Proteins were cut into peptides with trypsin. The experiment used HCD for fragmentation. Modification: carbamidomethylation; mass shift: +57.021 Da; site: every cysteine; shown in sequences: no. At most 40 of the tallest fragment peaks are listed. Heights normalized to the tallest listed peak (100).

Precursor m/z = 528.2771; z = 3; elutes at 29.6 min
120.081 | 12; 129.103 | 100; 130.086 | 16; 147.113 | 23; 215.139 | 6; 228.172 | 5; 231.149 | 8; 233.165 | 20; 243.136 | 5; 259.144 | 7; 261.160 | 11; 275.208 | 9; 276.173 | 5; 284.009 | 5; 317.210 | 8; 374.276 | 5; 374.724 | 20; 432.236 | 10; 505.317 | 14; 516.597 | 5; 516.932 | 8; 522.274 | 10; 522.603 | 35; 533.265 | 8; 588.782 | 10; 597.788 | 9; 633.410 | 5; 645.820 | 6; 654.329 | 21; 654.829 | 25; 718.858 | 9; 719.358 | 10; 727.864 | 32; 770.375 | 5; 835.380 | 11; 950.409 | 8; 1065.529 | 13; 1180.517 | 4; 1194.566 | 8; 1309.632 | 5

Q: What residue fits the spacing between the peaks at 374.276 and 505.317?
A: For a gap of 131.041, the match is methionine (M), with residue mass 131.040.

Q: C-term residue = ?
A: Lysine, K.

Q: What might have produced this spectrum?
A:
1. KFLESDDDKMVKK (confidence 0.99)

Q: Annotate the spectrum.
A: [(147.113, "y(1)"), (275.208, "y(2)"), (374.276, "y(3)"), (505.317, "y(4)"), (633.410, "y(5)"), (317.210, "y(5)++"), (374.724, "y(6)++"), (432.236, "y(7)++"), (1065.529, "y(9)"), (533.265, "y(9)++"), (1194.566, "y(10)"), (597.788, "y(10)++"), (654.329, "y(11)++"), (727.864, "y(12)++"), (276.173, "b(2)"), (835.380, "b(7)"), (950.409, "b(8)"), (718.858, "b(12)++"), (129.103, "y(1)-H2O"), (130.086, "y(1)-NH3"), (588.782, "y(10)-H2O++"), (645.820, "y(11)-NH3++"), (259.144, "b(2)-NH3"), (522.274, "prec-H2O+++"), (522.603, "prec-NH3+++"), (215.139, "int(LE-CO)"), (228.172, "int(VK)"), (233.165, "int(FL-CO)"), (243.136, "int(LE)"), (261.160, "int(FL)"), (120.081, "Imm-F"), (654.829, "y(11)++ iso1"), (719.358, "b(12)++ iso1")]

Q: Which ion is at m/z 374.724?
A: m/z 374.724 is identified as y(6)++, representing the last 6 residues (DKMVKK), charge 2+.